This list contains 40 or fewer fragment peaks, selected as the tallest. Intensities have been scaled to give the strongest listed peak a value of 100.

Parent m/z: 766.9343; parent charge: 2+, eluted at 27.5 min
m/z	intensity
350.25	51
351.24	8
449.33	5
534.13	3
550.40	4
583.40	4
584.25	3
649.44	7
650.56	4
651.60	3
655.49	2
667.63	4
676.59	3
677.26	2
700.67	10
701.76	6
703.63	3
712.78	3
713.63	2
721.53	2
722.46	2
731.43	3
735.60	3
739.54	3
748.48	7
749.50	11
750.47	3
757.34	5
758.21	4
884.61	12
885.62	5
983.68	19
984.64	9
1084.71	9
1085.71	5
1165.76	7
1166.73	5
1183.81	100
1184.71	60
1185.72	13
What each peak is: y3 = 350.25; y4 = 449.33; y5 = 550.40; y6 = 649.44; y7 = 748.48; b9 = 884.61; b10 = 983.68; b11 = 1084.71; b12 = 1183.81; b6-NH3 = 583.40; b12-H2O = 1165.76; y3 13C = 351.24; b9 13C = 885.62; b10 13C = 984.64; b11 13C = 1085.71; b12 13C = 1184.71
Top candidate: LGKTVTNAVVTVPAY, probability 0.90
Chemical formula: C70H117N17O21 | Intensity explained: 75% | Species: Homo sapiens | Observed mass: 1531.854 Da

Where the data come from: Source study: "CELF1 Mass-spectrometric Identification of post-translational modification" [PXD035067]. Sample organism: Homo sapiens. The digesting enzyme was chymotrypsin. Instrument used: Orbitrap Fusion Lumos. Fragmentation used: CID. Low-resolution MS/MS; allow 0.5 m/z on fragment masses.